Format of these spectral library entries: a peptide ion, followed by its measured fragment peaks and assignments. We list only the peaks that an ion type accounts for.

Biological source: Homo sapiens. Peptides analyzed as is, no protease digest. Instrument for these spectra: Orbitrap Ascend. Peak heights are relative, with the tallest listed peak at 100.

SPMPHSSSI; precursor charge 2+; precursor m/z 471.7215
110.07 12 imm H
132.10 18 y1
157.10 85 a2
185.09 27 b2
201.12 14 y2-H2O
219.13 49 y2
428.21 58 y8^2
530.26 45 y5
627.31 100 y6
758.35 34 y7
793.33 23 b8-H2O
Estimated confidence: 0.99

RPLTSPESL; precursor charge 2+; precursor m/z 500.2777
132.10 12 y1
199.11 2 int PE-CO
201.12 5 y2-H2O
219.13 34 y2
227.10 4 int PE
296.12 3 int SPE-H2O
314.14 5 int SPE
427.22 5 y4-H2O
445.23 5 y4
468.29 4 b4
491.77 2 parent-NH3^2
527.33 3 a5
537.31 11 b5-H2O
555.33 38 b5
753.43 20 a7
763.40 2 b7-H2O
781.42 100 b7
840.46 7 a8
850.44 29 b8-H2O
868.45 65 b8
Estimated confidence: 0.99